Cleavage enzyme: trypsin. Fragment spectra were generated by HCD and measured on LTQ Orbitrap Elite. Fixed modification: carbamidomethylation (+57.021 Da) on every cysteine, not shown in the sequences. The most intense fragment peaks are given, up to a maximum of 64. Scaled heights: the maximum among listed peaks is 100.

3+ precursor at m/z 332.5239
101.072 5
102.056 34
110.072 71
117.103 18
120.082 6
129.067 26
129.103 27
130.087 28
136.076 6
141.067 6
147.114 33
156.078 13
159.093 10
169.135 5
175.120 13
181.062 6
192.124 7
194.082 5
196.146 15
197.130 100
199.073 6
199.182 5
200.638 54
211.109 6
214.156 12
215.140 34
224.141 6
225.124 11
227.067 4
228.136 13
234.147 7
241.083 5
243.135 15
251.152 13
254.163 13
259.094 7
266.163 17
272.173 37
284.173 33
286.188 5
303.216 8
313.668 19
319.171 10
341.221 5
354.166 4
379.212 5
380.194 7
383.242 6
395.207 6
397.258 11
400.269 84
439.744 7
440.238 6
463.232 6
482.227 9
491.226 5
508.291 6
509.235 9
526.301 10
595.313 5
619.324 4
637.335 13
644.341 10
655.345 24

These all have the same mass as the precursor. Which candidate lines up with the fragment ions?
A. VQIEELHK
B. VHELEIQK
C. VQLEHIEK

Best fit: A

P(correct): 99%
Ion assignments: 147.11 y1, 284.17 y2, 397.26 y3, 526.30 y4, 655.35 y5, 228.14 b2, 341.22 b3, 129.10 y1-H2O, 130.09 y1-NH3, 266.16 y2-H2O, 508.29 y4-H2O, 637.34 y5-H2O, 319.17 y5-H2O 2+, 439.74 y7-H2O 2+, 440.24 y7-NH3 2+, 211.11 b2-NH3, 380.19 internal ELH, 509.24 internal EELH, 101.07 imm Q, 102.06 imm E, 110.07 imm H